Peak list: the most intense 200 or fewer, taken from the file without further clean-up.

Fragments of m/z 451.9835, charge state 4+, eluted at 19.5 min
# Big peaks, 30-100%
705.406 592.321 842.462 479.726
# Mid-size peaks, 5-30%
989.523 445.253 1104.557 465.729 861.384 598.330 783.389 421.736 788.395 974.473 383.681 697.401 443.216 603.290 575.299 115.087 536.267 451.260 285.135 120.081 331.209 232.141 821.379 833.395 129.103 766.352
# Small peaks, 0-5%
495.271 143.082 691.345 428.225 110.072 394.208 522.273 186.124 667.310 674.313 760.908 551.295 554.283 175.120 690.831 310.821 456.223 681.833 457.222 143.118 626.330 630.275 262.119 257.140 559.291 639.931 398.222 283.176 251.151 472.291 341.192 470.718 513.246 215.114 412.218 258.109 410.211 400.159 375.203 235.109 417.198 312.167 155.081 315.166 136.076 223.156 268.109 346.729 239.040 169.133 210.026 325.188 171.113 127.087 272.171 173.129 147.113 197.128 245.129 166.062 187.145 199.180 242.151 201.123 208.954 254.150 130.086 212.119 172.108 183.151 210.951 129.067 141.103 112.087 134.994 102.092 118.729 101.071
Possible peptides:
1. AAPGKEFDFHLFNVGR (high)
Chemical formula: C84H121N23O22
Share of listed intensity explained: 64%
Protein: Alpha-1,4 glucan phosphorylase (BN1205_094750, A0A125YFU7)
Protein's organism: Toxoplasma gondii
Order taken from the database: G4-K5, E6-F7
Peak identities:
  175.120 y1
  232.141 y2
  331.209 y3
  445.253 y4
  592.321 y5
  705.406 y6
  842.462 y7
  421.736 y7²⁺
  989.523 y8
  495.271 y8²⁺
  1104.557 y9
  690.831 y11²⁺
  783.389 y13²⁺
  143.082 b2
  215.114 y2-NH3
  428.225 y4-NH3
  575.299 y5-NH3
  681.833 y11-H2O²⁺
  115.087 a2
  127.087 int(PG-CO)
  155.081 int(PG)
  186.124 int(GK)
  223.156 int(HL-CO)
  251.151 int(HL)
  257.140 int(FH-CO)
  262.119 int(FN)
  283.176 int(PGK)
  285.135 int(FH)
  315.166 int(GKE)
  375.203 int(LFN)
  398.222 int(FHL)
  412.218 int(PGKE)
  513.246 int(DFHL)
  559.291 int(PGKEF)
  674.313 int(PGKEFD)
  110.072 H immonium
  112.087 R-NH3 immonium
  120.081 F immonium

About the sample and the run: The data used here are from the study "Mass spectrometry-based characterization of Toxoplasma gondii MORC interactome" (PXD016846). Species in the dataset: Toxoplasma gondii RH and Toxoplasma gondii PRU. The sample: genotype: HA-Flag-tagged MORC, ku80 knockout; material: parasite cell extract, affinity purified eluate gel band; treatment: anti-FLAG pull-down of MORC. Proteolysis: trypsin.